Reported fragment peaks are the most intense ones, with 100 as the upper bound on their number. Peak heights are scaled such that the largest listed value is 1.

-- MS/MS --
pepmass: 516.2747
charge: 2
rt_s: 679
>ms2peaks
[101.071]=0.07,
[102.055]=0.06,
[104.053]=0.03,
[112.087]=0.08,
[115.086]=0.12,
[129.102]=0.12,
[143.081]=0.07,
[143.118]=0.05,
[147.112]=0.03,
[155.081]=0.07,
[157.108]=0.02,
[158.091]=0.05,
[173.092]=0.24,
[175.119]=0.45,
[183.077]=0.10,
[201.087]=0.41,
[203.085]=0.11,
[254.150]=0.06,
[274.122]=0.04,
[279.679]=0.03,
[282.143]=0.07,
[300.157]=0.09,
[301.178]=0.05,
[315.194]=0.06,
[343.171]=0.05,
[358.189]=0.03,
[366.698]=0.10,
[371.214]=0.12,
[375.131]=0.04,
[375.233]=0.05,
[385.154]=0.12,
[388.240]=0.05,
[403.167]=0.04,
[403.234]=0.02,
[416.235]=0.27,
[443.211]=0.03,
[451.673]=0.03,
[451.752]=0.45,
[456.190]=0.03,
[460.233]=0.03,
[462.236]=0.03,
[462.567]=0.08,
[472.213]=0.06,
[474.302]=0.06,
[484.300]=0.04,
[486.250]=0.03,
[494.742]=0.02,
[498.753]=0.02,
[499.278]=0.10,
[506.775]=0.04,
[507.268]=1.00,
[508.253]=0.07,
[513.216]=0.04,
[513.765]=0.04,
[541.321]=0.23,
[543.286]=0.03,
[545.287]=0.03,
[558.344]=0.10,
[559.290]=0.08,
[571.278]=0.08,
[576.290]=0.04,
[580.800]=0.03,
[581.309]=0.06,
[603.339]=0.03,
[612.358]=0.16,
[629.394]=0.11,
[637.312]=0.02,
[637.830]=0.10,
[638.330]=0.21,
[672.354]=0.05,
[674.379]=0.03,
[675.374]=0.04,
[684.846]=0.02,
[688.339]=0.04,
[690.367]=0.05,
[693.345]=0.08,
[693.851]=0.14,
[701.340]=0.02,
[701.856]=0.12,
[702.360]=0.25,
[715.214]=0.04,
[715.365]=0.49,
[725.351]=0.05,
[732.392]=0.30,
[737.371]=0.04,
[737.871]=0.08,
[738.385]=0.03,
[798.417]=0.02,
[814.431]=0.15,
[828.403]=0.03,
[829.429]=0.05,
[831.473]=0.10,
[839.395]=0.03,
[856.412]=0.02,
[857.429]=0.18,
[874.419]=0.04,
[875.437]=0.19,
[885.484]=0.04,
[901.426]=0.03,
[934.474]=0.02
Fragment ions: 175.119: y(1), 388.240: y(3), 558.344: y(5), 279.679: y(5)^2+, 629.394: y(6), 315.194: y(6)^2+, 732.392: y(7), 366.698: y(7)^2+, 831.473: y(8), 416.235: y(8)^2+, 451.752: y(9)^2+, 201.087: b(2), 300.157: b(3), 403.167: b(4), 701.340: b(8), 857.429: b(9), 157.108: y(1)-18, 158.091: y(1)-17, 371.214: y(3)-17, 484.300: y(4)-17, 541.321: y(5)-17, 612.358: y(6)-17, 715.365: y(7)-17, 358.189: y(7)-17^2+, 814.431: y(8)-17, 885.484: y(9)-17, 183.077: b(2)-18, 282.143: b(3)-18, 385.154: b(4)-18, 456.190: b(5)-18, 513.216: b(6)-18, 102.055: a(1), 173.092: a(2), 829.429: a(9), 507.268: parent-18^2+, 203.085: VC internal, 274.122: AVC internal, 112.087: imm. R-17
Best match: EAVCAGIGRR, 99%
PTMs: none | Bonds covered: 8 of 9 | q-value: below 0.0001 | Source protein: Anthranilate phosphoribosyltransferase (trpD, B2ULG6) | Location: 516-525 | Species: Akkermansia muciniphila | Neutral mass: 1030.535 Da | Residues the ladder does not order: G6-I7

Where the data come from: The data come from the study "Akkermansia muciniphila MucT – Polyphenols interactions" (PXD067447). The sample originates from Akkermansia muciniphila ATCC BAA-835. Sample conditions: strain: MucT (ATCC BAA-835); material: cells; medium: basal medium; treatment: vehicle control; time: 21 h. The digestion used trypsin. Peptides were fragmented with HCD and the spectra were recorded on Orbitrap Exploris 480.